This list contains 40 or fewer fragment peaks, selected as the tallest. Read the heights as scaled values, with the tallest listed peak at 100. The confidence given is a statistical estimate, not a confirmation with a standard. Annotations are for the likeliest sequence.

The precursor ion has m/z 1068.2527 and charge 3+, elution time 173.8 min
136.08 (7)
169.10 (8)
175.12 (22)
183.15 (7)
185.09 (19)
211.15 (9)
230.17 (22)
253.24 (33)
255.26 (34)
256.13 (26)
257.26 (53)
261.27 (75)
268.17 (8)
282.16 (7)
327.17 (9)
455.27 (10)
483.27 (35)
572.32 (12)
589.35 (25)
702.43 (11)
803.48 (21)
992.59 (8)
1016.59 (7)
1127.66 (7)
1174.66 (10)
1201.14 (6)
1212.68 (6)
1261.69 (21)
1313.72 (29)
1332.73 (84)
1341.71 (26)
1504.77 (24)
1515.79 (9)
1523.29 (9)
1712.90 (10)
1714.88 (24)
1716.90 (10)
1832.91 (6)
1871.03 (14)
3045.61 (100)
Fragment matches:
y1	175.12
y5	589.35
y6	702.43
y7	803.48
y9	1016.59
y11	1174.66
y12	1261.69
y13	1332.73
y15	1504.77
b2	185.09
b3	256.13
b4	327.17
b5	483.27
b10	992.59
b12	1212.68
b13	1341.71
b16	1871.03
y5-NH3	572.32
a5	455.27
a13	1313.72
internal PA	169.10
internal PL-CO	183.15
internal PL	211.15
internal PAV	268.17
immonium Y	136.08
cleaved tag	230.17
Best hit: [Acetyl]-AAAARPLISVYGEK[TMT6plex]GDASGTNVTLPAVFR
Probability: 0.99
Modifications: acetylation on the N-terminus and a TMT 6/10/11-plex tag on K14
Molecular formula: C140[13C]4H233N38[15N]O43
Theoretical neutral mass: 3201.7349 Da
Error: +0.4 ppm
Matched intensity: 56%
Backbone bonds with an ion: 16 of 28
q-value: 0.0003
Observed mass: 3201.736 Da

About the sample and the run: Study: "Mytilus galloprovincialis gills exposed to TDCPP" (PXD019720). Species of origin: Mytilus galloprovincialis. The digestion used trypsin. The instrument was LTQ Orbitrap Elite.